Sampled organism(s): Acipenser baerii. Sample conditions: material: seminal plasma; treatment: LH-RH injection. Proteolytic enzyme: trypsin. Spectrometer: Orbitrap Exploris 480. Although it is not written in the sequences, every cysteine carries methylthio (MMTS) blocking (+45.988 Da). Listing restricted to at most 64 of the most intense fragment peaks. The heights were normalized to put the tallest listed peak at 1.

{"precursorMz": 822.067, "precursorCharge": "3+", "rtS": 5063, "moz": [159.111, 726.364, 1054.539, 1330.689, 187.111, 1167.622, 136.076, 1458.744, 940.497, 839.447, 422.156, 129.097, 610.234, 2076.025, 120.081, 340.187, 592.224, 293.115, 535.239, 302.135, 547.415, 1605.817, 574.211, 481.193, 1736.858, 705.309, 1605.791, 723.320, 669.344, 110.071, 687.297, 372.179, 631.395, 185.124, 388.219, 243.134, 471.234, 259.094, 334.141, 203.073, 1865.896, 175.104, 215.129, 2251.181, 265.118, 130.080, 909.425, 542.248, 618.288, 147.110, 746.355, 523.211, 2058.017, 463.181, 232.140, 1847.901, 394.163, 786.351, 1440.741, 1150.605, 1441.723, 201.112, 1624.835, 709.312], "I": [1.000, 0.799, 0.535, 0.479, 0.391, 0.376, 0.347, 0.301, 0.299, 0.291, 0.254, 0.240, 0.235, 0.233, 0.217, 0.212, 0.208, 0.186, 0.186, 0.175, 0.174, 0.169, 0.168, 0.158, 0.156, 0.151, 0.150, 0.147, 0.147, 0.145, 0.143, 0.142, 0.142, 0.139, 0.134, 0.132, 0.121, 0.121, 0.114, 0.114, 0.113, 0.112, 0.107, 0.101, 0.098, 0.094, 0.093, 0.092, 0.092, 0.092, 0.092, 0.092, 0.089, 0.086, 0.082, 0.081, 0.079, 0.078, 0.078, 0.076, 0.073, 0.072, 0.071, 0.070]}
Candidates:
#1 SVDSPLEMFQYLNTIGGSHGVGR 99%
Molecular formula: C107H166N30O35S
Monoisotopic mass: 2463.1853 Da
Backbone bonds with an ion: 15 of 22
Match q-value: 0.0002
Protein match: Argininosuccinate synthase (ass1, A0AAD8FU30)
Position in protein: 244-266
What each peak is: immonium H 110.071, immonium F 120.081, immonium Y 136.076, a2 159.111, b2 187.111, y2 232.140, int(LE) 243.134, b3 302.135, int(PLE) 340.187, y7 669.344, y8 726.364, int(PLEMFQ) 746.355, y9 839.447, y10 940.497, y11 1054.539, y12-NH3 1150.605, y12 1167.622, y13 1330.689, y14-H2O 1440.741, y14-NH3 1441.723, y14 1458.744, y15 1605.817, y16 1736.858, y17-H2O 1847.901, y17 1865.896, y19-H2O 2058.017, y19 2076.025